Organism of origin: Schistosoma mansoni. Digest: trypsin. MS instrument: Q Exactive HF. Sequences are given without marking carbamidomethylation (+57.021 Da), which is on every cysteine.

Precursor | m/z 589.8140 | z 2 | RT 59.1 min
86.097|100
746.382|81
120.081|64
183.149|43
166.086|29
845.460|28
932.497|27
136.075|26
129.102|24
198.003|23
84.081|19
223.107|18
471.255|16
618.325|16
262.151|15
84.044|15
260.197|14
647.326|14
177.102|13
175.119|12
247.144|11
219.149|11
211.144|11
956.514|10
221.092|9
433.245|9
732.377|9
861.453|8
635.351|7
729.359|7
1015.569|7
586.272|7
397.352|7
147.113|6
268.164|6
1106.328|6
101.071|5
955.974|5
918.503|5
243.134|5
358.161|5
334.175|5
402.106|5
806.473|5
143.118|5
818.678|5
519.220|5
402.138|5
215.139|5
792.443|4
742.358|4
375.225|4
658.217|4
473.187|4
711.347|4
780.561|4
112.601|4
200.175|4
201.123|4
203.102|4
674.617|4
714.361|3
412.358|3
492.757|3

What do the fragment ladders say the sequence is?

Precursor neutral mass is 1177.613 Da (m/z 589.8140, charge state 2+).

y ladder from the C-terminus, baseline water + proton = 19.018:
y1 147.113: +128.095 = K
y2 260.197: +113.084 = L/I
y3 375.225: +115.028 = D
y ion 732.377: +357.152 = an unresolved gap
y ion 845.460: +113.083 = L/I
y ion 1015.569: +170.109 = tentatively A + V, or G + L/I, order unknown
Mass difference, last y ion to MH+: 163.05 = Y

b-ion ladder, read starting at the N-terminus, from a single proton (1.007):
b2 221.092: +220.085 = tentatively G + Y, order unknown
b3 334.175: +113.083 = L/I

Joining the ladders at b 221.092 and y 1015.569: 57.03 = G

Reading, N- to C-terminus: YGLL[357.152]DLK (unresolved stretches are given as masses). L = Leu or Ile.

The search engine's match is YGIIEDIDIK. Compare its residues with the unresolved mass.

- EDI: calculated 357.154, observed 357.152
Whole peptide: calculated 1177.623 Da, measured 1177.613.

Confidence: 90%
Labelled peaks:
147.11  y1
260.20  y2
375.23  y3
732.38  y6
845.46  y7
1015.57  y9
221.09  b2
334.18  b3
129.10  y1-H2O
714.36  y6-H2O
358.16  internal-IED
473.19  internal-EDID
84.04  E-H2O immonium
84.08  K-NH3 immonium
86.10  L/I immonium
136.08  Y immonium